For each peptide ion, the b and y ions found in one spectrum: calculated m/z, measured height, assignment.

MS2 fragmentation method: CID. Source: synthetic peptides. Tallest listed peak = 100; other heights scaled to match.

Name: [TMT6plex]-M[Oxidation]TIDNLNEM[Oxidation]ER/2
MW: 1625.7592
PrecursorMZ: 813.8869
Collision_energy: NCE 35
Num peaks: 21
304.162 1 y2
377.206 7 b1
451.197 9 y3
478.253 7 b2
575.264 2 y9++
580.240 7 y4
591.337 9 b3
625.788 3 y10++
694.282 7 y5
706.364 84 b4
807.367 4 y6
820.407 3 b5
921.409 100 y7
933.491 9 b6
1036.436 10 y8
1047.534 6 b7
1149.521 9 y9
1176.577 15 b8
1250.568 12 y10
1323.612 3 b9
1452.655 7 b10

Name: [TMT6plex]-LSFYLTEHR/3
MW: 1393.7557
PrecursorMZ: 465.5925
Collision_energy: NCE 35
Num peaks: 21
156.593 4 y2++
175.119 26 y1
221.114 2 y3++
271.638 21 y4++
312.178 25 y2
328.180 23 y5++
343.254 9 b1
409.711 14 y6++
430.286 13 b2
441.220 32 y3
483.246 3 y7++
526.762 2 y8++
542.268 100 y4
577.355 76 b3
610.829 9 b8++
655.352 39 y5
740.418 69 b4
818.416 4 y6
853.502 14 b5
954.550 1 b6
1083.592 2 b7

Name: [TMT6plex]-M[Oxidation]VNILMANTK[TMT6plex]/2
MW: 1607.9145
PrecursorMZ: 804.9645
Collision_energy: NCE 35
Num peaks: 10
376.276 67 y1
377.206 33 b1
591.366 33 y3
662.403 67 y4
703.401 33 b4
793.444 33 y5
906.528 67 y6
1133.655 33 y8
1232.723 100 y9
1233.653 33 b9

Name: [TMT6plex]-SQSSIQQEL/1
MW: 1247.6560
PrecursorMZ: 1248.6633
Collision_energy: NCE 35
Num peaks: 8
445.261 7 b2
532.293 12 b3
619.325 30 b4
732.409 41 b5
860.468 50 b6
932.468 2 y8
988.526 60 b7
1117.569 100 b8

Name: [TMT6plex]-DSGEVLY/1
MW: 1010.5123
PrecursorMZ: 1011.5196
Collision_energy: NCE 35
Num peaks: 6
345.197 7 b1
432.229 4 b2
489.251 6 b3
618.293 68 b4
717.362 84 b5
830.446 100 b6